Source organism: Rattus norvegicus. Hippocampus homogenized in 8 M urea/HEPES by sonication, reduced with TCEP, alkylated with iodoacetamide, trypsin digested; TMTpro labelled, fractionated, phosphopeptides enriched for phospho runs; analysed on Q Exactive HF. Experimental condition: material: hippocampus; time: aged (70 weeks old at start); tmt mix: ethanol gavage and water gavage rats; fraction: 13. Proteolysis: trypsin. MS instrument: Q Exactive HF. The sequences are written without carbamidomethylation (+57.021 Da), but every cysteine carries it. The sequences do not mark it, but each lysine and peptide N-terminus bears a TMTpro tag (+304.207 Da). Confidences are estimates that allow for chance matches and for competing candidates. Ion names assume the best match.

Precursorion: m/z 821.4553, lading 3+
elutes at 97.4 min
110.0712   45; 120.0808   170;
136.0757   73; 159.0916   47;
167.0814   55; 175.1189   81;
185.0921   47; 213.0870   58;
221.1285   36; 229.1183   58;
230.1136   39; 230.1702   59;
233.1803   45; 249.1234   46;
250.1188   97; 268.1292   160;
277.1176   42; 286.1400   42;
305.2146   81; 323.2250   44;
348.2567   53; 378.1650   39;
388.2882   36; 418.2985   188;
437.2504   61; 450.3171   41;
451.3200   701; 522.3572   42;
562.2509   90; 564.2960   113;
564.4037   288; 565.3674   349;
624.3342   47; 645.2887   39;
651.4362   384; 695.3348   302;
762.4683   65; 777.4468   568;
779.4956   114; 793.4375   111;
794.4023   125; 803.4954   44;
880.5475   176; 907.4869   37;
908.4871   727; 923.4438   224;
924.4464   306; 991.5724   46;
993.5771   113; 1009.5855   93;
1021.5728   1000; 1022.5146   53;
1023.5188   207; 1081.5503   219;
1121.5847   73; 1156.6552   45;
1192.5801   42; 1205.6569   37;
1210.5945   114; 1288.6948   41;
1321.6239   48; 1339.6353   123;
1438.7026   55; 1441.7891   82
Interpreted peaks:
451.32: y(1)
564.40: y(2)
651.44: y(3)
779.50: y(4)
880.55: y(5)
1009.59: y(6)
1156.66: y(7)
1441.79: y(10)
418.30: b(1)
565.37: b(2)
777.45: b(4)
908.49: b(5)
1021.57: b(6)
1205.66: b(8)
762.47: y(4)-NH3
991.57: y(6)-H2O
1288.69: b(9)-H2O
993.58: a(6)
167.08: internal-PS-H2O
185.09: internal-PS
213.09: internal-PN[+0.9840]
221.13: internal-TF-CO
230.11: internal-TQ
249.12: internal-TF
268.13: internal-PST-H2O
277.12: internal-FE
286.14: internal-PST
378.17: internal-TFE
562.25: internal-PSTFE
120.08: Imm-F
305.21: cleaved tag
Hits:
1. LFPN[+0.9840]MLPSTFETQSIK (very strong, 98%)
Theoretical neutral mass: 2461.3424 Da
Mass error: +0.7 ppm
Intensity explained: 66%
Bonds covered: 13 of 15
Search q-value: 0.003
From protein: Mitochondrial proton/calcium exchanger protein (Letm1, Q5XIN6)
Protein positions: 230-245
Observed mass: 2461.344 Da